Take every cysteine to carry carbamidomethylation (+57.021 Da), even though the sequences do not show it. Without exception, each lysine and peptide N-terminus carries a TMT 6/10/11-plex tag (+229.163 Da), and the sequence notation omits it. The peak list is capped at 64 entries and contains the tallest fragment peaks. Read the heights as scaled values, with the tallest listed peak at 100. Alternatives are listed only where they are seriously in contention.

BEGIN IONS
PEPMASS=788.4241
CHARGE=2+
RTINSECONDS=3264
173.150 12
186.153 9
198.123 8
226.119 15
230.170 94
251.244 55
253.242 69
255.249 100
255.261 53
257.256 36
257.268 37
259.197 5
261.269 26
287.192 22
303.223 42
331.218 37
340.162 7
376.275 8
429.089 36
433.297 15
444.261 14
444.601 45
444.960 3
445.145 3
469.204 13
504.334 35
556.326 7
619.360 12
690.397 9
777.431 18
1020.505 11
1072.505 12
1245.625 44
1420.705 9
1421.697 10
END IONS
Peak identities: y1 +K at 376.275; y2 +G at 433.297; y3 +A at 504.334; y4 +D at 619.360; y5 +A at 690.397; y6 +S at 777.431; y8 +NE at 1020.505; y10 +PQ at 1245.625; b1 +T at 331.218; b3 +PQ at 556.326; b8 at 1072.505; a1 at 303.223; internal PQN at 340.162; internal PQNE at 469.204; tag ion at 230.170
Possible sequences:
- TPQNESADAGK [99%]
Explained intensity: 39%; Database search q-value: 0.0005; Species: Cyprinodon variegatus; Order not fixed by the main ion series: P2-Q3, N4-E5

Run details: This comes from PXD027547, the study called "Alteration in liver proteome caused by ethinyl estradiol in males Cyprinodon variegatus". Species of origin: Cyprinodon variegatus. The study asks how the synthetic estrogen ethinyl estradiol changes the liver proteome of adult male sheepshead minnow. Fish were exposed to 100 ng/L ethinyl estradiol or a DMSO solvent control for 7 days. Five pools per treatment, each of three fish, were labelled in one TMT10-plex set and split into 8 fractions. Sample conditions: run type: fraction series; material: liver; sex: male; TMT mix: 5 ethinyl estradiol 100 ng/L pools and 5 solvent control (DMSO) pools; time: 7 days exposure. Digestion enzyme: trypsin. The data come from LTQ Orbitrap Elite.